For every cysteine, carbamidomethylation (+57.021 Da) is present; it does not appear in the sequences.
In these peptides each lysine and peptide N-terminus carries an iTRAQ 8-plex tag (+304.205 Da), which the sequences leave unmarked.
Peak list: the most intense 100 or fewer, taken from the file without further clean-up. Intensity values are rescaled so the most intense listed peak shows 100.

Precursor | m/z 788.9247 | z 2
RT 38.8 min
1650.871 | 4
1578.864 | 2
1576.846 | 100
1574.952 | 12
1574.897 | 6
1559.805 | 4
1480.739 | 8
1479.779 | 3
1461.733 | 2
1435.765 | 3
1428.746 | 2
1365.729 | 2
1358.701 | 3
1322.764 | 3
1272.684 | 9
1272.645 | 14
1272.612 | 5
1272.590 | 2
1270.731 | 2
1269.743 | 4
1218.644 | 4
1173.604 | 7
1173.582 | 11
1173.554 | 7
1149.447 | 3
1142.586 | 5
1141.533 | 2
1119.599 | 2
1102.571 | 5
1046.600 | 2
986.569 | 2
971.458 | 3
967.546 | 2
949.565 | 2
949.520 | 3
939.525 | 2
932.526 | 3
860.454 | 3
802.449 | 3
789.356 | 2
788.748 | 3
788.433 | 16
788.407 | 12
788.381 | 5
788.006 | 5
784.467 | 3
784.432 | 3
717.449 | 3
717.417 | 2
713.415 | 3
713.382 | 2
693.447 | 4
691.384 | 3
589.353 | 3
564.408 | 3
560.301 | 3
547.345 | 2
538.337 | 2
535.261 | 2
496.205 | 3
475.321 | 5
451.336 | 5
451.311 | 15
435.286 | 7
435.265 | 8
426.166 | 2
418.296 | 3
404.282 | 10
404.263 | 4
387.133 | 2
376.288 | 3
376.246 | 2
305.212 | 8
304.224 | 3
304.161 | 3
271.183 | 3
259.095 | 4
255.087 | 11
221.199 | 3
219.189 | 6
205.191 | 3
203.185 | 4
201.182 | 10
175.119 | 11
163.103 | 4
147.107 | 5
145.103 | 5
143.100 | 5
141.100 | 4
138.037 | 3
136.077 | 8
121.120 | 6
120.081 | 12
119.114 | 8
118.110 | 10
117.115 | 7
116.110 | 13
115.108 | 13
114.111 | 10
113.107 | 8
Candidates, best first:
1. VANQFYDFIR [99%]
Molecular formula: C67[13C]7H109N18[15N]O19
Monoisotopic mass: 1575.8352 Da
Matched intensity: 42%
Cleavages seen: 6 of 9
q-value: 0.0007
Peak identities: y1 at 175.119; y3 at 435.265; y9 at 1173.582; b1 at 404.282; b2 at 475.321; b3 at 589.353; b4 at 717.417; b7 at 1142.586; y7-NH3 at 971.458; b8-NH3 at 1272.612; a1 at 376.288; p at 1576.846; imm. Y at 136.077; tag ion at 305.212; reporter ion at 113.107; reporter ion at 114.111; reporter ion at 115.108; reporter ion at 116.110; reporter ion at 117.115; reporter ion at 118.110; reporter ion at 119.114; reporter ion at 121.120

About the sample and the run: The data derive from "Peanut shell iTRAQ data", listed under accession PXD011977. Sample organism: Arachis hypogaea. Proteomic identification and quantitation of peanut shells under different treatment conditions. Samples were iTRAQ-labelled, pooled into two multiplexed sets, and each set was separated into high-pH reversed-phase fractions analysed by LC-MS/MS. Conditions of this sample: run type: fraction series; material: shell; extract: high-pH reversed-phase peptide fraction; itraq channels: mixed treatment conditions. enzyme=trypsin. Acquisition was done on TripleTOF 5600.